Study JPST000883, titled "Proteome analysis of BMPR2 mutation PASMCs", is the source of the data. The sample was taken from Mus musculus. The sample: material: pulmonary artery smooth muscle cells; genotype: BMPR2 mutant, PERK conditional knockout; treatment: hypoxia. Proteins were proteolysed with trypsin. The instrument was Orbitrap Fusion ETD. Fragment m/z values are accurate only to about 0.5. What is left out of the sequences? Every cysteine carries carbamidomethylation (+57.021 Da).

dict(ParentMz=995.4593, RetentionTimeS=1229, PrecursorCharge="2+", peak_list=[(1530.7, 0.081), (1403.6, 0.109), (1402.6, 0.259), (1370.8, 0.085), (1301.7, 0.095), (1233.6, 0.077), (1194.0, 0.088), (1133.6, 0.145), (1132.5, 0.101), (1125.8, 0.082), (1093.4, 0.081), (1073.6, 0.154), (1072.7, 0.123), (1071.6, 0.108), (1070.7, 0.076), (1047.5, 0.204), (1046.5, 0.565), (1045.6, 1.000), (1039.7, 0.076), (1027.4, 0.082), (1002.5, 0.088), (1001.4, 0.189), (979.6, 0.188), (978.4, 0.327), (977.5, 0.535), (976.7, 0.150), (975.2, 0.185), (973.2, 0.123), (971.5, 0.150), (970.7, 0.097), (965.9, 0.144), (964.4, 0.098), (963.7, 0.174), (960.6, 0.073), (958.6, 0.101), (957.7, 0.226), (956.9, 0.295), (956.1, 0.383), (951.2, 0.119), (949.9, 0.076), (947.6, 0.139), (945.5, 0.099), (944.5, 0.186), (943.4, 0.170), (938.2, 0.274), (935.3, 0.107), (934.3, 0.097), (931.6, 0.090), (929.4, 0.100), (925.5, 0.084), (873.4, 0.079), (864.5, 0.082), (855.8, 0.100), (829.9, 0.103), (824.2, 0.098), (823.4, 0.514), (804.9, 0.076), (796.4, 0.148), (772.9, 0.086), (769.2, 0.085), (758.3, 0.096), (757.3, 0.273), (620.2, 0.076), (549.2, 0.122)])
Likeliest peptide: DESKKTANDMIHAENMR 0.90
Formula: C79H132N26O30S2 | Precursor error: -0.2 ppm | Share of listed intensity explained: 20% | Backbone bonds with an ion: 10 of 16 | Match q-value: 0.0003 | Source protein: Moesin (Msn, P26041) | Location: 534-550 | Measured neutral mass: 1988.904 Da
Fragment assignments:
549.2  y4
620.2  y5
757.3  y6
758.3  y6 isotope
829.9  y14^2
873.4  y15^2
938.2  y16^2
971.5  b9-18
1001.4  y8
1002.5  y8 isotope
1233.6  b11
1301.7  y11
1370.8  b12
1402.6  y12
1403.6  y12 isotope
1530.7  y13